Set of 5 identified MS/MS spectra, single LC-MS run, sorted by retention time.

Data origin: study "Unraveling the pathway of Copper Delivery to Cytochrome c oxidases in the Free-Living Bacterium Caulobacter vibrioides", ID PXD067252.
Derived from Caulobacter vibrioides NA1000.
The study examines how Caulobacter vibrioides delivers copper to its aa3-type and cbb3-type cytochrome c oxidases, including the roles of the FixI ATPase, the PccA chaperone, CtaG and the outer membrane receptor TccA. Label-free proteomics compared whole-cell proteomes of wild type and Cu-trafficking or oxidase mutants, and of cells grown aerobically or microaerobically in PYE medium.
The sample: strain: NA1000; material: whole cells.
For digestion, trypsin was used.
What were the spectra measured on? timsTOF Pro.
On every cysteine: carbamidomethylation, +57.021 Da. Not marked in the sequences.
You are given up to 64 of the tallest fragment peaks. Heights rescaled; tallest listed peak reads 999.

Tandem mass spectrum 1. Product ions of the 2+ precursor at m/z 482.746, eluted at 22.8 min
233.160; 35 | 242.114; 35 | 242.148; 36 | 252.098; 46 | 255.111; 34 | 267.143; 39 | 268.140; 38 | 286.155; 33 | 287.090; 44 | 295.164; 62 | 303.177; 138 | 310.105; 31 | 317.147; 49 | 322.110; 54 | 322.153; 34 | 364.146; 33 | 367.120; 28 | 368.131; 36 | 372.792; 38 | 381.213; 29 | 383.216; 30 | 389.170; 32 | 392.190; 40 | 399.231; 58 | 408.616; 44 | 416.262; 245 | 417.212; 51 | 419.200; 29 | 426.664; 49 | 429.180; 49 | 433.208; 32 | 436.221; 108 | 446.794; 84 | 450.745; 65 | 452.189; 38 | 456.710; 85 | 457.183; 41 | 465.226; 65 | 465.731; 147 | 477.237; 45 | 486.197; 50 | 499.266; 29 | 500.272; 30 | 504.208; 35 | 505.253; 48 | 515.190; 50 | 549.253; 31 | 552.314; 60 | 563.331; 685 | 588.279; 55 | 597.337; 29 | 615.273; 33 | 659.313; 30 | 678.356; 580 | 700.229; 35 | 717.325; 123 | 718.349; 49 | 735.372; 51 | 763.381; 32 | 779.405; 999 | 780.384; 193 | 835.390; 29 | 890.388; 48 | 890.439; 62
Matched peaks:
* 242.148 = internal IQ
* 303.177 = y2
* 399.231 = y3-NH3
* 416.262 = y3
* 477.237 = internal TDFI
* 563.331 = y4
* 678.356 = y5
* 779.405 = y6
* 890.439 = y7-NH3
Possible identities: {"GQTDFIQR": "secure, 99%"}
Mods: none
Share of listed intensity explained: 51%
Species: Caulobacter vibrioides
Precursor neutral mass: 963.477 Da

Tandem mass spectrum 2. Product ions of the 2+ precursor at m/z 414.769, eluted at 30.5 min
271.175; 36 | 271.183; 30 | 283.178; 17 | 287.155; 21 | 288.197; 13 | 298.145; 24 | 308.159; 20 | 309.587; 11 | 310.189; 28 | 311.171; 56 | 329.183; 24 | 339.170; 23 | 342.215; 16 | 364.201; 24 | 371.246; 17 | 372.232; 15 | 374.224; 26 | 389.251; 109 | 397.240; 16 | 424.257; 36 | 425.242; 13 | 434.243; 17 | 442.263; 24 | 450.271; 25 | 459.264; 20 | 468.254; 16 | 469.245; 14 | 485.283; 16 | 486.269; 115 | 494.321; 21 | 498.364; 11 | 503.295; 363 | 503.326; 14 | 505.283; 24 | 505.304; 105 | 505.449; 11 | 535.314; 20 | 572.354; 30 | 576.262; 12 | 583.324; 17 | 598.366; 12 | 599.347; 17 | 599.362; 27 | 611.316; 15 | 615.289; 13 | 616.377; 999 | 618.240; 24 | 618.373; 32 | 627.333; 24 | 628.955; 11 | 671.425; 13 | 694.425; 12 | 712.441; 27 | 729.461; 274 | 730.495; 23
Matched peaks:
* 271.175 = y2-NH3
* 311.171 = internal LNT-H2O
* 329.183 = internal LNT
* 371.246 = y3-H2O
* 389.251 = y3
* 442.263 = internal LLNT
* 485.283 = y4-H2O
* 486.269 = y4-NH3
* 503.295 = y4
* 598.366 = y5-H2O
* 599.347 = y5-NH3
* 616.377 = y5
* 712.441 = y6-NH3
* 729.461 = y6
Possible identities: {"VLLNTLR": "secure, 99%"}
Mods: none
Share of listed intensity explained: 70%
Species: Caulobacter vibrioides
Precursor neutral mass: 827.523 Da

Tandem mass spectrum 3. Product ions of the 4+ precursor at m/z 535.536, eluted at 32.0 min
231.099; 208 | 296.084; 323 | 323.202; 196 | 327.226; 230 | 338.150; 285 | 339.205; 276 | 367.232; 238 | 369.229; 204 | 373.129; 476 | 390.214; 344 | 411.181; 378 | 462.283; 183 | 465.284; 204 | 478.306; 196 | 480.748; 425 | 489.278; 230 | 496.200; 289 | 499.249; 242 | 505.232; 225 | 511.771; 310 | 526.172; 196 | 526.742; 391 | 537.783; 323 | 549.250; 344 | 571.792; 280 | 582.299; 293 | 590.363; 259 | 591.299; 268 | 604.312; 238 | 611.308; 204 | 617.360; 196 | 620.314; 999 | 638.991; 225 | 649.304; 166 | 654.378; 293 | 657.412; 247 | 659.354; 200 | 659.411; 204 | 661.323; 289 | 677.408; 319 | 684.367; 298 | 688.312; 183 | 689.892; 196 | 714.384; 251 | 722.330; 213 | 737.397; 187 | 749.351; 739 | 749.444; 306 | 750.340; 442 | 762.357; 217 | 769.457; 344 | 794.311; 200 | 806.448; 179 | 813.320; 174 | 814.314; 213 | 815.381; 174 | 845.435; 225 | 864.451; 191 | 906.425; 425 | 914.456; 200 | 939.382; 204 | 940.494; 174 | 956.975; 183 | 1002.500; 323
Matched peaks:
* 390.214 = y4
* 489.278 = y5
* 571.792 = y11++
* 611.308 = y12-H2O++
* 620.314 = y12++
* 649.304 = y6
* 684.367 = y13++
* 737.397 = b14-NH3++
* 845.435 = y8-H2O
* 956.975 = y18++
Possible identities: {"ILDETSLKPAAHLTCVGASR": "probable, 90%"}
Mods: only the fixed ones
Share of listed intensity explained: 18%
Species: Caulobacter vibrioides
Precursor neutral mass: 2138.115 Da

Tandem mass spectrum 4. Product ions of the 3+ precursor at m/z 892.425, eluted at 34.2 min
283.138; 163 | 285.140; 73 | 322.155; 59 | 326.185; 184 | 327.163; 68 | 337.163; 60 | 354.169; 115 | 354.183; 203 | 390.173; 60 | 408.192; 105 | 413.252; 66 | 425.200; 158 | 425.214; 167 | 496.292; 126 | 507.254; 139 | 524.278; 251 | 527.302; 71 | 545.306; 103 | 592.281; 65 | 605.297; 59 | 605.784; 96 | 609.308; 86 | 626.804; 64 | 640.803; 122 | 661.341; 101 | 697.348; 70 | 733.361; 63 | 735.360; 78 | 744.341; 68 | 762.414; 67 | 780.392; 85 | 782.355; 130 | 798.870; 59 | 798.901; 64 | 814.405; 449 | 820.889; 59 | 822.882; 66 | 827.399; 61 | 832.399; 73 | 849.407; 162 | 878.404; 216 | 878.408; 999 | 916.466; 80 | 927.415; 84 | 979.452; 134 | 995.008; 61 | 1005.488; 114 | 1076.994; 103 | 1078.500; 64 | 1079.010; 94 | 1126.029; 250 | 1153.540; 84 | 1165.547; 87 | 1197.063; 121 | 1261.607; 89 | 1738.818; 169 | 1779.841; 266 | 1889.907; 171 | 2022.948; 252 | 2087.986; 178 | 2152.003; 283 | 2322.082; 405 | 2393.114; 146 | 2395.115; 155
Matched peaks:
* 283.138 = b3
* 326.185 = a4
* 337.163 = internal GAAH
* 354.183 = b4
* 408.192 = b5-NH3
* 425.214 = b5
* 496.292 = a6
* 507.254 = b6-NH3
* 524.278 = b6
* 545.306 = y5-CH4SO
* 592.281 = y5-NH3
* 605.297 = b13++
* 609.308 = y5
* 640.803 = b14++
* 697.348 = b15++
* 814.405 = y8-CH4SO
* 878.404 = y8
* 927.415 = b10-NH3
* 979.452 = y9
* 1126.029 = y22++
* 1197.063 = y24++
* 1779.841 = b19-H2O
* 2022.948 = y20
* 2087.986 = y21-CH4SO
* 2152.003 = y21
* 2322.082 = y23
* 2393.114 = y24
Possible identities: {"GPQAAVEYGAAHGALAMTTPGDTSM(ox)VR": "probable, 90%"}
Mods: oxidation on M25
Share of listed intensity explained: 53%
Species: Caulobacter vibrioides
Precursor neutral mass: 2674.253 Da

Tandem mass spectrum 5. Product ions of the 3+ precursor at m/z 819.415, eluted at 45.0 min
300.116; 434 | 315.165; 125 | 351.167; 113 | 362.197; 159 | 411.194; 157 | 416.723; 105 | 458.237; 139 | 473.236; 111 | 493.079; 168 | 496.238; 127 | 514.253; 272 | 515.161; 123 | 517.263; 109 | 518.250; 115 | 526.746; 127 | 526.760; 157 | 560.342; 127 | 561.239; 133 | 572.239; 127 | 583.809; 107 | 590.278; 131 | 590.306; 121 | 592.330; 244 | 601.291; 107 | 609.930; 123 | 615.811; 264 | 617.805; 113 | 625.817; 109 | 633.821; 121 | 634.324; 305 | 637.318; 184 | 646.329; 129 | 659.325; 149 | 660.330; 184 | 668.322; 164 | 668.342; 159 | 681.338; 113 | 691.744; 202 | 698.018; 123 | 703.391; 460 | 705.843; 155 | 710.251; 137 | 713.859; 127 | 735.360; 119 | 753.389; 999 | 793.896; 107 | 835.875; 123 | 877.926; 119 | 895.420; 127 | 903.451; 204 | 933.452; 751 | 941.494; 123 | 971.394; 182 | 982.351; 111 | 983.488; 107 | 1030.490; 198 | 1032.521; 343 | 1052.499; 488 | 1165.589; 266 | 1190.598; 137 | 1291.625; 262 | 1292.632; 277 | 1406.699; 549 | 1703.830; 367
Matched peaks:
* 300.116 = internal PSD
* 315.165 = internal NSL
* 362.197 = y3
* 416.723 = b8-H2O++
* 473.236 = y4-H2O
* 514.253 = internal PSDIT
* 518.250 = b10-NH3++
* 526.760 = b10++
* 590.306 = y5
* 633.821 = b12++
* 634.324 = b6-H2O
* 637.318 = y12-H2O++
* 646.329 = y12++
* 668.322 = b13-H2O++
* 703.391 = y6
* 753.389 = b7
* 933.452 = y8
* 983.488 = b19++
* 1032.521 = y9
* 1052.499 = b10
* 1165.589 = b11
* 1190.598 = y11
* 1291.625 = y12
* 1292.632 = y12 13C
* 1406.699 = b14-H2O
* 1703.830 = y16
Possible identities: {"THVNSLTPSDITSAVDDIVENTK": "probable, 90%"}
Mods: none
Share of listed intensity explained: 58%
Species: Caulobacter vibrioides
Precursor neutral mass: 2455.223 Da